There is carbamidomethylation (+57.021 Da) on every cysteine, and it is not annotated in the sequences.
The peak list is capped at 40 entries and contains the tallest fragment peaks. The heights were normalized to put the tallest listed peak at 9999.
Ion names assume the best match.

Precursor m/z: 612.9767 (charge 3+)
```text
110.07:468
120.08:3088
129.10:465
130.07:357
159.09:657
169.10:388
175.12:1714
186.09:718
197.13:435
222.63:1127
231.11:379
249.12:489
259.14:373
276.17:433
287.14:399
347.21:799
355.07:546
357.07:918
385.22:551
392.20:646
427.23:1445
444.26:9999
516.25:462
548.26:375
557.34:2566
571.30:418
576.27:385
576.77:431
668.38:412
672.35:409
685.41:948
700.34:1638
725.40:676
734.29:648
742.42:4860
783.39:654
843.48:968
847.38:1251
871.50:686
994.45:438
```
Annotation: 175.12 -> y_1; 276.17 -> y_2; 347.21 -> y_3; 444.26 -> y_4; 222.63 -> y_4++; 557.34 -> y_5; 685.41 -> y_6; 742.42 -> y_7; 843.48 -> y_8; 385.22 -> b_3; 571.30 -> b_4; 700.34 -> b_5; 847.38 -> b_6; 994.45 -> b_7; 548.26 -> b_8++; 259.14 -> y_2-NH3; 427.23 -> y_4-NH3; 668.38 -> y_6-NH3; 725.40 -> y_7-NH3; 672.35 -> a_5; 169.10 -> internal PA; 186.09 -> internal GQ; 231.11 -> internal FT-H2O; 249.12 -> internal FT; 287.14 -> internal TGQ; 120.08 -> immonium F; 159.09 -> immonium W
Rank 1: LDRWEM(ox)FTGQLPATR, near certain
Mods: oxidation on M6
Elemental formula: C81H125N23O24S
Precursor error: +5.1 ppm
Explained intensity: 84%
Neutral mass: 1835.908 Da
Order not shown by the fragments: L1-R3

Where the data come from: This one is from Homo sapiens. Fragmented using HCD.